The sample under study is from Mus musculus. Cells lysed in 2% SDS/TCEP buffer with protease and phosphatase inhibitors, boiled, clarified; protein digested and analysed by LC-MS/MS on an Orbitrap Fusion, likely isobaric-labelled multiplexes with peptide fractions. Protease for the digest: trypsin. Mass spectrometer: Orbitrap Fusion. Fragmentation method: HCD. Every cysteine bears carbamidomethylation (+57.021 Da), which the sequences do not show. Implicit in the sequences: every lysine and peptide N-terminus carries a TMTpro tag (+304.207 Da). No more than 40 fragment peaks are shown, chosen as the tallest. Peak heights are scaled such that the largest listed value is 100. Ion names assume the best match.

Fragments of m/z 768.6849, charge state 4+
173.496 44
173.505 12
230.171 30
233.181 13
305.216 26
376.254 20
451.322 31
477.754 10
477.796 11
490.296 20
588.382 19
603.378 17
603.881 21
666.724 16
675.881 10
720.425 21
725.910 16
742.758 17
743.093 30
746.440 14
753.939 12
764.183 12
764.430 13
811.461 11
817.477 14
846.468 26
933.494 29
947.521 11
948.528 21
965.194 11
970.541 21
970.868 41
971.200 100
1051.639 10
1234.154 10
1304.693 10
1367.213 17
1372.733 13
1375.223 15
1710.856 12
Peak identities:
| m/z | ion |
|---|---|
| 451.322 | y1 |
| 588.382 | y2 |
| 603.881 | y5++ |
| 725.910 | y7++ |
| 666.724 | y9+++ |
| 742.758 | y11+++ |
| 376.254 | b1 |
| 490.296 | b2 |
| 603.378 | b3 |
| 846.468 | b5 |
| 753.939 | b8++ |
| 811.461 | b9++ |
| 933.494 | b11++ |
| 1234.154 | b14-NH3++ |
| 764.183 | precursor-H2O++++ |
| 764.430 | precursor-NH3++++ |
| 305.216 | tag ion |
| 743.093 | y11+++ iso1 |
Interpretation: ANIQDVEKDEDGKEHK
Estimated confidence: 99%
Competing matches: none
Modifications: only the fixed ones
Molecular formula: C108[13C]28H223N27[15N]8O43
Bond coverage: 10 of 15
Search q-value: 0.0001
Organism: Mus musculus
Order not fixed by the main ion series: Q4-D5, V6-E7, E10-D11, G12-E14